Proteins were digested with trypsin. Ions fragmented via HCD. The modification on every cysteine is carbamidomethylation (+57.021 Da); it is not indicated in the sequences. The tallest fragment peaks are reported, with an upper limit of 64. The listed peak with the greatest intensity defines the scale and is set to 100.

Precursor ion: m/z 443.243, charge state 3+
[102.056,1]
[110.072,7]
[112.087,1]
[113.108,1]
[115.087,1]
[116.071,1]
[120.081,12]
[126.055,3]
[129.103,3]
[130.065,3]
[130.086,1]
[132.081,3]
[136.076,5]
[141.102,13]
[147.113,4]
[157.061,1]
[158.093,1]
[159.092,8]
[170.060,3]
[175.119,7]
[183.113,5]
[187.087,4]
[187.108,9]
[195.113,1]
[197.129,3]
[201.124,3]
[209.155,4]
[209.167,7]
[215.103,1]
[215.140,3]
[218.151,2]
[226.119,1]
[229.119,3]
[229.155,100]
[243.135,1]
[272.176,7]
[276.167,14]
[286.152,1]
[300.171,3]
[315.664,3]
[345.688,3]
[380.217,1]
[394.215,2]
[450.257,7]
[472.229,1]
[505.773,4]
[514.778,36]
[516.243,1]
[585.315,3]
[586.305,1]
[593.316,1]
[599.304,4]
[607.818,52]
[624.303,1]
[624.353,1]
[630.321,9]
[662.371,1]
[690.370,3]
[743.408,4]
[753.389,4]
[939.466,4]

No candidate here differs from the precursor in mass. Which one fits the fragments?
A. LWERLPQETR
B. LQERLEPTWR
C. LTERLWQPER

It's A: LWERLPQETR. Looking at matched b and y ions, we get 10 for A, 2 for B and 3 for C.

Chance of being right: 0.99
Annotation: y1 at 175.119, y2 at 276.167, y5 at 630.321, y5++ at 315.664, y6 at 743.408, y7++ at 450.257, y8++ at 514.778, y9++ at 607.818, b2 at 300.171, b4 at 585.315, y1-NH3 at 158.093, y4-NH3 at 516.243, y8-H2O++ at 505.773, y9-NH3++ at 599.304, a2 at 272.176, PQ internal at 226.119, ER internal at 286.152, WER internal at 472.229, Imm-E at 102.056, Imm-R-NH3 at 112.087, Imm-W at 159.092